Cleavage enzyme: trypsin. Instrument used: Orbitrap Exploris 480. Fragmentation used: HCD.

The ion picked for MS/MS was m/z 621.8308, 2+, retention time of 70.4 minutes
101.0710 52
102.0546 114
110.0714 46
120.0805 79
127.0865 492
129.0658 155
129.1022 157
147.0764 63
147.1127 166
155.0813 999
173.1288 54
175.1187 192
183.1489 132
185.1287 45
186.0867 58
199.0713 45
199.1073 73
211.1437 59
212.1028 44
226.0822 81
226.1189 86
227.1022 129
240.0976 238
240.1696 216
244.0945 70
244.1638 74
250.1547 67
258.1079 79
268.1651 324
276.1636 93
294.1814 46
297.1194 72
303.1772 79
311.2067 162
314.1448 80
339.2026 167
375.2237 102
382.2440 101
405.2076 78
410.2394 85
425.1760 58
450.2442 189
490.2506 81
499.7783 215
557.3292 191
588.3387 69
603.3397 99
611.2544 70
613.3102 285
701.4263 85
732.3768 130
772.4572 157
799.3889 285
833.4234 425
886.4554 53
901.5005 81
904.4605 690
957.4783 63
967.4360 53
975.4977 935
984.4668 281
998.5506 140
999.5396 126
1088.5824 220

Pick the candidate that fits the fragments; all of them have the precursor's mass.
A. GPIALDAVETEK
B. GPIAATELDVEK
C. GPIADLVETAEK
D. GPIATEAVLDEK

Answer: B, GPIAATELDVEK. In terms of matched b and y ions, the counts are 7 for A, 13 for B, 7 for C and 8 for D.

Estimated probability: 0.99
Peak annotations:
y1	147.1127
y3	375.2237
y4	490.2506
y5	603.3397
y6	732.3768
y7	833.4234
y8	904.4605
y9	975.4977
y10	1088.5824
b2	155.0813
b3	268.1651
b4	339.2026
b5	410.2394
y1-H2O	129.1022
y8-H2O	886.4554
b3-H2O	250.1547
a2	127.0865
a3	240.1696
a4	311.2067
a5	382.2440
int(PI-CO)	183.1489
int(IA)	185.1287
int(PI)	211.1437
imm(E)	102.0546
Apparently also in the isolation window: EQGQWYFQR, charge 2, m/z 621.29; its peaks: y1 175.1187, b2 258.1079, y2 303.1772, y3 450.2442, y4 613.3102, y5 799.3889, y7 984.4668